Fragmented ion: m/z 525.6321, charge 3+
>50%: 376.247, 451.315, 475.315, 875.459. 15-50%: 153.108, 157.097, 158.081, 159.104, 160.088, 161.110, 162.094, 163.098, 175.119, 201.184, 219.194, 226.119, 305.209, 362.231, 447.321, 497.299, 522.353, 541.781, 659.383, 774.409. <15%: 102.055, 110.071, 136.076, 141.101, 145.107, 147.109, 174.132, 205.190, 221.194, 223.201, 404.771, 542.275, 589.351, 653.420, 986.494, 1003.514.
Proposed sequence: [iTRAQ8plex]-AVPQTDGSVQIR
ID confidence: 99%
Close rivals: none close
Elemental formula: C60[13C]7H115N20[15N]O22
Calculated mass: 1573.8731 Da
Share of listed intensity explained: 39%
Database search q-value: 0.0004
Source protein: Uncharacterized protein (PTTT1_LOCUS22232, A0A8J9X4N8)
Position in protein: 140-151
Taxon: Phaeodactylum tricornutum
Observed mass: 1573.874 Da
Ions assigned:
175.119: y1 +R
659.383: y6
774.409: y7 +D
875.459: y8 +T
1003.514: y9 +Q
376.247: b1 +[iTRAQ8plex]-A
475.315: b2 +V
986.494: y9-17
541.781: y10-18^2+
542.275: y10-17^2+
447.321: a2

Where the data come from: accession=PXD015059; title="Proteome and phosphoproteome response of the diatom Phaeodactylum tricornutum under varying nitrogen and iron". Biological source: Phaeodactylum tricornutum. Sample details: material: cells. Protein cleavage by trypsin. What were the spectra measured on? LTQ Orbitrap Velos.